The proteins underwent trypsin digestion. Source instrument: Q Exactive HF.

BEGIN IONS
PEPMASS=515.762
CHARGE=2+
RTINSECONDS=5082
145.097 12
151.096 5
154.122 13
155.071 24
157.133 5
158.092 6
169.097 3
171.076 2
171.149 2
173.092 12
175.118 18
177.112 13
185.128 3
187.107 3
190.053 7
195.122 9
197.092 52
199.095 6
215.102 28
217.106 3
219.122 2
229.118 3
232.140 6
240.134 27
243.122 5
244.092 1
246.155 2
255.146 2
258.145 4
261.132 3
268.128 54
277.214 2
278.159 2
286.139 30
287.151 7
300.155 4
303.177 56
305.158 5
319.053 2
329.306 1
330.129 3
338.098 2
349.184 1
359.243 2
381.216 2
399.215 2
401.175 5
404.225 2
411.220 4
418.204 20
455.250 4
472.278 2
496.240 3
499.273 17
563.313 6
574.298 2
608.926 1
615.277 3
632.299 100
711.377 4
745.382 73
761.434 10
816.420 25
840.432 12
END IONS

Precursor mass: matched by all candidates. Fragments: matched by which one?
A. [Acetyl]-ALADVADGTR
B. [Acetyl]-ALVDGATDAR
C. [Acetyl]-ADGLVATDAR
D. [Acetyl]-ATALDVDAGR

D, sequence [Acetyl]-ATALDVDAGR. b and y ions matched: 1 for A, 2 for B, 2 for C and 9 for D.

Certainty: confident, 99%
Assignments: TA-CO internal at 145.10, AL-CO internal at 157.13, y1-NH3 at 158.09, TA internal at 173.09, y1 at 175.12, AL internal at 185.13, a2 at 187.11, b2-H2O at 197.09, b2 at 215.10, LD internal at 229.12, y2 at 232.14, DAG internal at 244.09, a3 at 258.15, b3-H2O at 268.13, b3 at 286.14, ALD internal at 300.16, y3 at 303.18, DVD internal at 330.13, b4-H2O at 381.22, y4-NH3 at 401.18, y4 at 418.20, b5-H2O at 496.24, y6-NH3 at 615.28, y6 at 632.30, y7 at 745.38, y8 at 816.42